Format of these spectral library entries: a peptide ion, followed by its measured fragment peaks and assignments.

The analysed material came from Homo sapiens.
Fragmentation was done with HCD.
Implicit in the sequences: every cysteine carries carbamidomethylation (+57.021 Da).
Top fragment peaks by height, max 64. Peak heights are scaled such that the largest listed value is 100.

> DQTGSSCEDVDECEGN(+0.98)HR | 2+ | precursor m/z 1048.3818
115.527 1
129.066 1
133.043 1 immonium C(cam)
133.061 9
159.077 2 TG internal
166.710 2
175.119 15 y(1)
182.430 1
191.135 1
196.528 1
216.099 2 a(2)
227.066 4 b(2)-NH3
230.116 1 QT internal
244.093 20 b(2)
246.108 2 TGS internal
254.603 1
281.124 2
290.081 2 CE internal
294.166 2 y(2)-H2O
295.151 1 y(2)-NH3
297.120 2
310.102 1
312.178 100 y(2)
313.161 1
327.128 1 b(3)-H2O
345.141 4 b(3)
357.140 2
381.199 2
384.151 2 b(4)-H2O
402.162 2 b(4)
405.107 4 CED internal
409.193 3 y(3)-H2O
426.161 2
427.206 2 y(3)
429.088 2
454.157 2
484.226 8 y(4)
489.197 1 b(5)
492.137 3 SCED internal
613.268 4 y(5)
642.215 1
719.228 2 b(7)-NH3
737.242 2
773.301 6 y(6)
884.332 1 y(7)-H2O
902.344 11 y(7)
917.841 1 y(16)-H2O++
949.139 1
951.322 2
999.363 1 y(8)-H2O
1000.348 1 y(8)-NH3
1004.904 1
1017.369 12 y(8)
1116.439 6 y(9)
1198.414 1
1231.461 8 y(10)
1253.749 2
1361.506 2
1520.525 4
1607.562 2 y(13)
1751.635 2 y(15)
1800.551 1
1900.720 1
1975.299 1
P(correct): 99%

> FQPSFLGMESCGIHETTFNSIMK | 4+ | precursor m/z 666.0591
101.072 6 immonium Q
102.056 15 immonium E
104.054 33 immonium M
110.072 24 immonium H
113.072 14
120.081 100 immonium F
129.103 24 y(1)-H2O
130.087 12 y(1)-NH3
133.044 5 immonium C(cam)
136.076 18
147.113 25 y(1)
157.098 6 PS-CO internal
159.092 8
161.075 10 GM-CO internal
165.103 25
167.082 9 PS-H2O internal
175.119 10
185.093 11 PS internal
189.070 6 GM internal
199.181 10
201.124 8 SI internal
227.176 7
229.119 6
242.082 6
259.109 10 b(2)-NH3
261.091 11 ME internal
276.135 31 b(2)
278.154 26 y(2)
314.151 22 PSF-H2O internal
327.120 7
332.161 19 PSF internal
412.208 11 y(7)-NH3++
417.248 6
440.204 18
445.246 7 PSFL internal
521.272 12
553.289 9
589.277 12 b(5)-H2O
592.313 6 y(5)
604.294 13 y(10)++
607.290 18 b(5)
650.314 5
661.366 5
689.349 6 y(12)++
689.848 7 y(12)++ isotope
739.381 5 y(6)
763.403 14
769.362 10 y(13)++
774.448 5
777.393 18 b(7)
781.348 10
812.878 30 y(14)++
840.432 5 y(7)
868.393 17 y(15)-H2O++
876.490 8
876.944 7
877.390 23
941.481 14 y(8)
942.922 7 y(16)++
962.423 6 y(17)-H2O++
971.431 21 y(17)++
1070.521 13 y(9)
1074.447 7
1207.579 15 y(10)
P(correct): 99%

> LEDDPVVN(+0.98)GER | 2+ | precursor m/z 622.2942
110.335 2
119.896 2
120.080 2
126.729 2
129.102 5
152.106 2
153.079 2
175.119 8 y(1)
197.128 11 PV internal
204.688 2
207.275 3
215.139 59 a(2)
243.134 77 b(2)
259.747 3
284.013 4
358.160 18 b(3)
361.184 30 y(3)
452.881 5
455.177 3 b(4)-H2O
459.178 4 y(4)-NH3
464.953 5
473.188 43 b(4)
476.210 70 y(4)
496.309 4
575.281 23 y(5)
669.307 7 b(6)
674.345 7 y(6)
677.025 3
768.376 7 b(7)
770.404 5
771.400 100 y(7)
773.116 3
886.436 7 y(8)
1001.457 44 y(9)
1020.936 5
1118.423 4
1273.376 4
P(correct): 99%